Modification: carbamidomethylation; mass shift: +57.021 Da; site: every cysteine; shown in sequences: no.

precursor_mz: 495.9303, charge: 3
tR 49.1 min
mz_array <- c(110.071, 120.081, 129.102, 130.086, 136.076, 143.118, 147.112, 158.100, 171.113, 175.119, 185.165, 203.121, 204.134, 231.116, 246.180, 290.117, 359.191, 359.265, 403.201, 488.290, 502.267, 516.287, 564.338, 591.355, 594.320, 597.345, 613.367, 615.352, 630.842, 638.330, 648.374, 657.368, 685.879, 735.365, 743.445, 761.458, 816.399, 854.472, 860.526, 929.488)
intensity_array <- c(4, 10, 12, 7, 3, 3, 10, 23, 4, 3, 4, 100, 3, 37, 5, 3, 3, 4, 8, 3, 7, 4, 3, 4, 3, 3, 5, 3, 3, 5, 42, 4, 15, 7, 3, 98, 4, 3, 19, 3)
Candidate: KFQSFIESCLVK - very likely, 90%
Mods: only the fixed ones
Precursor error: -0.4 ppm
Precursor neutral mass: 1484.769 Da
Order taken from the database: K1-F5, E7-C9
Fragment ions:
120.08: F immonium
129.10: y1-H2O+
130.09: y1-NH3+
147.11: y1+
246.18: y2+
359.27: y3+
502.27: y4-NH3+
638.33: b5+
735.37: y6+

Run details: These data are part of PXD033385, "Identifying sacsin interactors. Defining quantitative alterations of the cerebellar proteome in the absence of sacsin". Species listed for the study: Homo sapiens and Mus musculus. Recorded for this sample: strain: C57BL/6; material: cerebellum; genotype: wild type; extract: whole tissue lysate (8 M urea); method: Orbitrap Exploris 480. Proteins were proteolysed with trypsin. The technique used to fragment the peptides was HCD.